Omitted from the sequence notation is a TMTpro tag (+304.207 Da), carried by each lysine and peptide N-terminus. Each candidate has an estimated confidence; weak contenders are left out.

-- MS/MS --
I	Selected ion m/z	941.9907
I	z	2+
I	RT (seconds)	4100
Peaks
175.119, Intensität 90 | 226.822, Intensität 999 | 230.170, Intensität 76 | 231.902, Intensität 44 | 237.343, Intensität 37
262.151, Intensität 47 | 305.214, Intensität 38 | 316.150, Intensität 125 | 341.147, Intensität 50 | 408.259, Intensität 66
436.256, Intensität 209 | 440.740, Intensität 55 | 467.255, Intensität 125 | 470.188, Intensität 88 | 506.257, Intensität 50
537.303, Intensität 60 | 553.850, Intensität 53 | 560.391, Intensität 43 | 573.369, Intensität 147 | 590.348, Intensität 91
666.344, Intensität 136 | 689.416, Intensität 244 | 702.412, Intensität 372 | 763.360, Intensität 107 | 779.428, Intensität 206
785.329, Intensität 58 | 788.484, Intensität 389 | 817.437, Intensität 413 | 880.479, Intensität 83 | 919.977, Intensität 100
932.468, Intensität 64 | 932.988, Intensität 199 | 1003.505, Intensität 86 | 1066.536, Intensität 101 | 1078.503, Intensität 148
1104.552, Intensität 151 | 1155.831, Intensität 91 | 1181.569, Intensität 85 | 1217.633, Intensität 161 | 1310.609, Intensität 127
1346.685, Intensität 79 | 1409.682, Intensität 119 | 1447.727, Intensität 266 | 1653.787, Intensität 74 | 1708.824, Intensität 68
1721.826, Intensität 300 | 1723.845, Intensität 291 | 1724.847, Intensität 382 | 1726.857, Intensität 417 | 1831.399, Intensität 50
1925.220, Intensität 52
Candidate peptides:
1. MTELTADDEVIVSR	0.99
PTMs: only the fixed ones; Molecular formula: C73[13C]7H136N18[15N]2O29S; Theoretical neutral mass: 1881.9678 Da; Precursor error: -0.5 ppm; Intensity explained: 42%; Backbone bonds with an ion: 12 of 13; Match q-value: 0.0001
Fragment ions: 175.119 y1, 262.151 y2, 305.214 intact tag, 408.259 a1, 436.256 b1, 537.303 b2, 573.369 y5, 666.344 b3, 702.412 y6, 779.428 b4, 817.437 y7, 880.479 b5, 932.468 y8, 932.988 precursor-H2O²⁺, 1003.505 y9, 1066.536 b7, 1104.552 y10, 1181.569 b8, 1217.633 y11, 1310.609 b9, 1346.685 y12, 1409.682 b10, 1447.727 y13

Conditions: Sample organism: Bdellovibrio bacteriovorus HD100. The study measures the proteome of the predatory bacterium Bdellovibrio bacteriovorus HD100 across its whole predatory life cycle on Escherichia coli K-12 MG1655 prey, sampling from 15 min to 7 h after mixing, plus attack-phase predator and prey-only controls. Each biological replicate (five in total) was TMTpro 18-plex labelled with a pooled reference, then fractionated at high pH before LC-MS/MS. Sample conditions: strain: HD100 and K-12 MG1655; material: cell pellet; genotype: wild type; medium: Ca/HEPES buffer. Proteins were cut into peptides with trypsin. MS instrument: Orbitrap Fusion Lumos.